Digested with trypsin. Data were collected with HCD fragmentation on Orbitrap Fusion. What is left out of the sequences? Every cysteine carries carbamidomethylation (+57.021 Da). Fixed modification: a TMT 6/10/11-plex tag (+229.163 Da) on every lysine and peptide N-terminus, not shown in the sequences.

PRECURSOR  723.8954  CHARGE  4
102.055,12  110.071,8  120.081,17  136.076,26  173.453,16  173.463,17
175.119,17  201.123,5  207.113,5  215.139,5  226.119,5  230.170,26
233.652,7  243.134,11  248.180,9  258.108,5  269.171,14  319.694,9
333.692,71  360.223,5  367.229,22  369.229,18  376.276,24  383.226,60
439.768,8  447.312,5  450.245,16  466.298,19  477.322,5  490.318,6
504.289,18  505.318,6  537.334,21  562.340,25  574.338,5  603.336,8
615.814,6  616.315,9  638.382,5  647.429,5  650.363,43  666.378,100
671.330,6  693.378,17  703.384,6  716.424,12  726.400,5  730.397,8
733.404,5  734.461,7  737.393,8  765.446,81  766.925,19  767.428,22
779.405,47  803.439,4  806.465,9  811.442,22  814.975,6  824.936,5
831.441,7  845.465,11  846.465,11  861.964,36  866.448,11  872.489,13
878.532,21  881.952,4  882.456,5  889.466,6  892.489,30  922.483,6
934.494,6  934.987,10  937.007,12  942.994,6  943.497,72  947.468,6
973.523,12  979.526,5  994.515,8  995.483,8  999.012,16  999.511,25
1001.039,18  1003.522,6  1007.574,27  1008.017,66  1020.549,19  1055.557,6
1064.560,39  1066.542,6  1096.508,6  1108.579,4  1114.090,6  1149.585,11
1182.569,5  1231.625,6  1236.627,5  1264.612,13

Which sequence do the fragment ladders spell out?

A precursor at m/z 723.8954 with charge 4+ means a neutral mass of 2891.552 Da.

y series from the C-terminal end, starting value H2O + H+ (19.018):
y1 175.119: +156.101 = R
y3 450.245: +275.126 = a gap (could be F + Q, in either order)
y5 650.363: +200.118 = a gap (could be L/I + S, or T + V, in either order)
y6 779.405: +129.042 = E
y7 892.489: +113.084 = L/I
y8 1020.549: +128.060 = Q
y9 1149.585: +129.036 = E
y10 1264.612: +115.027 = D
Mass difference, last y ion to MH+: 1627.95 = a gap (residues unknown)

Reading the b ions from the N-terminus, with a proton (1.007) as the start:
b1 367.229: +366.222 = H with the terminal +229.16
b2 466.298: +99.069 = V
b3 537.334: +71.036 = A
b4 666.378: +129.044 = E
b5 765.446: +99.068 = V
b6 878.532: +113.086 = L/I
b7 1007.574: +129.042 = E

Between the cleavages of b 1007.574 and y 1264.612, by the precursor mass: 621.38 = a gap (residues unknown)

Result: HVAEVLE[621.38]DEQLE[200.118][275.126]R, incomplete where a mass is shown. Each L may be isoleucine.

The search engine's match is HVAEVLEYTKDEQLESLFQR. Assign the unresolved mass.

621.38 Da is YTK(tmt), whose residues add up to 621.369.
200.118 Da is SL, whose residues add up to 200.116.
275.126 Da is FQ, whose residues add up to 275.127.
Total: 2891.543 Da calculated, 2891.552 Da from the precursor.

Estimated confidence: 99%
Peak annotations: immonium E at 102.055; immonium H at 110.071; immonium F at 120.081; immonium Y at 136.076; y1 at 175.119; internal SL at 201.123; internal LE-CO at 215.139; cleaved tag at 230.170; b2^2 at 233.652; internal LE at 243.134; internal EQ at 258.108; b3^2 at 269.171; b4^2 at 333.692; b1 at 367.229; b5^2 at 383.226; b6^2 at 439.768; y3 at 450.245; b2 at 466.298; b7^2 at 504.289; b3 at 537.334; internal TKD at 574.338; a4 at 638.382; y5 at 650.363; b4 at 666.378; internal TKDE at 703.384; internal KDEQ at 730.397; b5 at 765.446; y6 at 779.405; b10-NH3^2 at 806.465; y11^2 at 811.442; b10^2 at 814.975; y12^2 at 861.964; b11^2 at 872.489; b6 at 878.532; y7 at 892.489; y13-H2O^2 at 934.494; y13-NH3^2 at 934.987; b12^2 at 937.007; y13^2 at 943.497; y14-H2O^2 at 999.012; y14-NH3^2 at 999.511; b13^2 at 1001.039; y8-NH3 at 1003.522; b7 at 1007.574; y14^2 at 1008.017; y8 at 1020.549; y15-H2O^2 at 1055.557; y15^2 at 1064.560; y16^2 at 1114.090; y9 at 1149.585; y10 at 1264.612